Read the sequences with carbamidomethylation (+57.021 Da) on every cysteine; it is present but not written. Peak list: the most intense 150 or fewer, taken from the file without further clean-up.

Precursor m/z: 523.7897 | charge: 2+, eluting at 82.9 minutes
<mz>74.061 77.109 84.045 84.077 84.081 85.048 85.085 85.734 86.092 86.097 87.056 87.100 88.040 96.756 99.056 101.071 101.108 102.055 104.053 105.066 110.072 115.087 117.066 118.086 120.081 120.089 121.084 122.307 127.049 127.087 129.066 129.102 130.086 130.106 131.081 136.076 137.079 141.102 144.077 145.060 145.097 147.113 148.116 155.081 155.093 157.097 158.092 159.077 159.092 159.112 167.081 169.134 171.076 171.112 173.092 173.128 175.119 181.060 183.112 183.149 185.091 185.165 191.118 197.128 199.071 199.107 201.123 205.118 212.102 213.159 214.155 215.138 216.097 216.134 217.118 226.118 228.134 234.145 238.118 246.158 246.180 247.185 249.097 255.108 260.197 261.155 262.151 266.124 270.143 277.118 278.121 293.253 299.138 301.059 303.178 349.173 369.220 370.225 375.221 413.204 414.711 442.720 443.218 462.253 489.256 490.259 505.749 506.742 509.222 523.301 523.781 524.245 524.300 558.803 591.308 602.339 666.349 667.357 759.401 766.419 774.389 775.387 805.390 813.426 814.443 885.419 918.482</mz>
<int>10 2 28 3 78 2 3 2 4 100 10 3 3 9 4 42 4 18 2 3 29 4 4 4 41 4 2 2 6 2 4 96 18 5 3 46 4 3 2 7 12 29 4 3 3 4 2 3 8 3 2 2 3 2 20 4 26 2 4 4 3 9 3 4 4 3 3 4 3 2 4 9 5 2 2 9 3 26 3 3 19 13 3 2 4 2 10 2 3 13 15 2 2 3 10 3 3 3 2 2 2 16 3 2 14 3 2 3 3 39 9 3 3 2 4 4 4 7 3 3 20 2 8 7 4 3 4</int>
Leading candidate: KLEDVLDSK
ID confidence: 0.99
Lower-ranked matches: -
Modified residues: none; Molecular formula: C45H79N11O17; Theoretical neutral mass: 1045.5655 Da; Share of listed intensity explained: 39%; Backbone bonds with an ion: 6 of 8; Protein: Dynein regulatory complex subunit 4 (TRIADDRAFT_24206, B3RVB6); Order not fixed by the main ion series: E3-V5
Annotated peaks:
84.045 immonium E-H2O
84.081 immonium K-NH3
85.048 immonium E-H2O isotope
85.085 immonium K-NH3 isotope
86.097 immonium L/I
87.100 immonium L/I isotope
88.040 immonium D
101.108 a1
102.055 immonium E
129.102 y1-H2O
130.086 y1-NH3
130.106 y1-H2O isotope
147.113 y1
148.116 y1 isotope
216.134 y2-H2O
217.118 y2-NH3
234.145 y2
349.173 y3
462.253 y4
805.390 y7
813.426 b7
918.482 y8

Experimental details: Sampled organism(s): Trichoplax sp. H2. The sample: material: whole animals. The protease here was trypsin. Which instrument and fragmentation? Q Exactive and HCD.